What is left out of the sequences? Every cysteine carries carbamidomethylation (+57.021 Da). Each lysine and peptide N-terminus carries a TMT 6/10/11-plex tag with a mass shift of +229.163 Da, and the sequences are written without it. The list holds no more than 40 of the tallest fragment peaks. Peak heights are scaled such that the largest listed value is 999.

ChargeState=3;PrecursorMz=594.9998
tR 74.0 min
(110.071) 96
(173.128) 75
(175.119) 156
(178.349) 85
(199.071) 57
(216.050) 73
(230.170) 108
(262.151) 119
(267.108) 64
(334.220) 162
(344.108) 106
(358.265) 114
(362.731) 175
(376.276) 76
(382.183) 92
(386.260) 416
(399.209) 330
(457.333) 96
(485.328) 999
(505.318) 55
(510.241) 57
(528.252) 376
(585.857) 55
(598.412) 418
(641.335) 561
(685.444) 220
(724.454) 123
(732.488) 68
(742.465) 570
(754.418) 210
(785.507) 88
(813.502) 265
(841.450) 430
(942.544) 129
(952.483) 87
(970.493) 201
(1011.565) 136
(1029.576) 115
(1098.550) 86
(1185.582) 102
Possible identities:
- GVVLSGAESLLEHSR | 99%
Monoisotopic mass: 1781.9839 Da
Precursor mass error: -3.5 ppm
Intensity explained: 87%
Backbone bonds with an ion: 13 of 14
Protein match: Uncharacterized protein KIAA1671 (KIAA1671, Q9BY89)
Precursor neutral mass: 1781.978 Da
Residues the ladder does not order: G1-V2
Peak assignments: imm(H) 110.07 | y1 175.12 | tag ion 230.17 | y2 262.15 | int(EH) 267.11 | a2 358.27 | y3-NH3 382.18 | b2 386.26 | y3 399.21 | a3 457.33 | b3 485.33 | y4-H2O 510.24 | y4 528.25 | b4 598.41 | y5 641.34 | b5 685.44 | b6-H2O 724.45 | b6 742.47 | y6 754.42 | a7 785.51 | b7 813.50 | y7 841.45 | b8 942.54 | y8-H2O 952.48 | y8 970.49 | b9-H2O 1011.57 | b9 1029.58 | y10 1098.55 | y11 1185.58

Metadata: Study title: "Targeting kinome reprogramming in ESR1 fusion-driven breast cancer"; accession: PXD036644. The study's record names Homo sapiens and Mus musculus. Cryo-pulverized tumors lysed in 8M urea, LysC/trypsin digested, TMT11 labelled, high-pH RP fractionated (96 to 25 fractions); Fe-NTA phosphopeptide enrichment; Easy-nLC 1200 with Orbitrap Fusion Lumos, HCD. Recorded for this sample: material: patient-derived xenograft tumor; clinical group: ER-positive breast cancer; fraction: 05. Digestion: trypsin. Fragmentation: HCD.